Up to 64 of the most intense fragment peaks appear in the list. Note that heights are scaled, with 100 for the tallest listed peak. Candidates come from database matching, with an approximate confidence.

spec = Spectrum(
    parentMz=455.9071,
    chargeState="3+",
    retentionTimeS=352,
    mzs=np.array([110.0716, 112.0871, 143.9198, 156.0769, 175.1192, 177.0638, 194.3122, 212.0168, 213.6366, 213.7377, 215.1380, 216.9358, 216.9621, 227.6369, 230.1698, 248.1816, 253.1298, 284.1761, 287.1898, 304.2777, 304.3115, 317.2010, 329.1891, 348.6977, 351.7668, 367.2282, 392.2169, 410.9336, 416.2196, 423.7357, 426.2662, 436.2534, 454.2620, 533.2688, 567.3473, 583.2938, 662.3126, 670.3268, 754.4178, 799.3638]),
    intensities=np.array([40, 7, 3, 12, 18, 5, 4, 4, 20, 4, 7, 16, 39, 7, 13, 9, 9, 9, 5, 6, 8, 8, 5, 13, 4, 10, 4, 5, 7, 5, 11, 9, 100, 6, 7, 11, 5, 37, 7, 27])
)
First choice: (+229.16)-SHLESSSRPH [99%]
Elemental formula: C54[13C]4H93N18[15N]O19 | Calculated monoisotopic mass: 1364.7000 Da | Backbone bonds with an ion: 7 of 9 | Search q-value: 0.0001 | Order not shown by the fragments: S6-R8
What each peak is: {"y1": 156.0769, "y2": 253.1298, "y5": 583.2938, "y6": 670.3268, "y7": 799.3638, "b1": 317.2010, "b2": 454.2620, "b2^2": 227.6369, "b3": 567.3473, "b3^2": 284.1761, "b4^2": 348.6977, "b5^2": 392.2169, "b2-H2O": 436.2534, "a2": 426.2662, "H immonium": 110.0716, "R-NH3 immonium": 112.0871, "tag ion": 230.1698}

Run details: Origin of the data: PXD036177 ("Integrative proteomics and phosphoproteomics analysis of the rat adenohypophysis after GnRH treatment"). Sample organism: Rattus norvegicus. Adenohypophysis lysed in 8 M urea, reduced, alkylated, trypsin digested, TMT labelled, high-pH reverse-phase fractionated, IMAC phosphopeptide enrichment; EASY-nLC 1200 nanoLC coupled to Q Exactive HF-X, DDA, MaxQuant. Sample details: material: adenohypophysis; multiplexed conditions: negative control and GnRH (gonadorelin) treated. The digesting enzyme was trypsin. Ions fragmented via HCD.